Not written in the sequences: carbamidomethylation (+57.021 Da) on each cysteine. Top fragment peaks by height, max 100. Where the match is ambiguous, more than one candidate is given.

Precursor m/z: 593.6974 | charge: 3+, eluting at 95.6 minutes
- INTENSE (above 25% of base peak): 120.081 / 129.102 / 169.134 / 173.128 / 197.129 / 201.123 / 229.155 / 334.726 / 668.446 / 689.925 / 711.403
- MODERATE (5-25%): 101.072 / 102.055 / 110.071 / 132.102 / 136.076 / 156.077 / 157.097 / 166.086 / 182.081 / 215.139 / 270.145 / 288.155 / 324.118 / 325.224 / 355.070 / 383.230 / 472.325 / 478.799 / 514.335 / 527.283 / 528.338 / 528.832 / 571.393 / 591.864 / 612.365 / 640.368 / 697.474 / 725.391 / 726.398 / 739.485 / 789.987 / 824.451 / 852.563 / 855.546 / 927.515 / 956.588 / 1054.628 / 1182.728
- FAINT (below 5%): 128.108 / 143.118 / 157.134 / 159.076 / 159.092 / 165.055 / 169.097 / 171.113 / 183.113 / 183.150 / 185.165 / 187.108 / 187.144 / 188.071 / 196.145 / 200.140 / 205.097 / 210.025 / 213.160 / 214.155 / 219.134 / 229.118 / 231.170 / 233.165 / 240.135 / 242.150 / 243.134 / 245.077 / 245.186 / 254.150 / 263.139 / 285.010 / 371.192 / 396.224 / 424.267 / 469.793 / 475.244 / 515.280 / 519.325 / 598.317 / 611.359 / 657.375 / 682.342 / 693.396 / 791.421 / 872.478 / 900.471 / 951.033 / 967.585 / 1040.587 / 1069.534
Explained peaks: 132.102 y1 | 245.186 y2 | 472.325 y4 | 571.393 y5 | 668.446 y6 | 334.726 y6^2+ | 739.485 y7 | 852.563 y8 | 967.585 y9 | 1054.628 y10 | 1182.728 y11 | 591.864 y11^2+ | 689.925 y13^2+ | 789.987 y15^2+ | 201.123 b2 | 288.155 b3 | 927.515 b9 | 183.113 b2-H2O | 270.145 b3-H2O | 383.230 b4-H2O | 173.128 a2 | 143.118 internal VA-CO | 169.097 internal AP | 169.134 internal PV-CO | 171.113 internal VA | 197.129 internal PV | 229.118 internal DI | 325.224 internal PVK | 424.267 internal PVAR | 527.283 internal PVKSD | 640.368 internal PVKSDI
Top candidate: SISIPVKSDIAPVARLL (high, 99%)
Theoretical neutral mass: 1778.0666 Da | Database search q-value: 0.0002 | From protein: Alpha-2-macroglobulin (A2M, P01023) | Position in protein: 525-541 | Measured neutral mass: 1778.070 Da | Residues the ladder does not order: S1-I2, P5-V6, A14-R15

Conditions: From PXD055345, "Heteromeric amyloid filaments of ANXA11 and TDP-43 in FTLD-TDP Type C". The biological material was derived from Homo sapiens. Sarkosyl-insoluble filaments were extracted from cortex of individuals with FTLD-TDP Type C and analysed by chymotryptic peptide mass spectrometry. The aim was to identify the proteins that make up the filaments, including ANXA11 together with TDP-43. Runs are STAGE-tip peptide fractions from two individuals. Experimental condition: material: prefrontal cortex, sarkosyl-insoluble filament extract; clinical group: FTLD-TDP type C; extract: sarkosyl-insoluble, chymotrypsin digest; fraction: 3. Proteins were proteolysed with chymotrypsin. Instrument: Q Exactive Plus (fragmentation by HCD).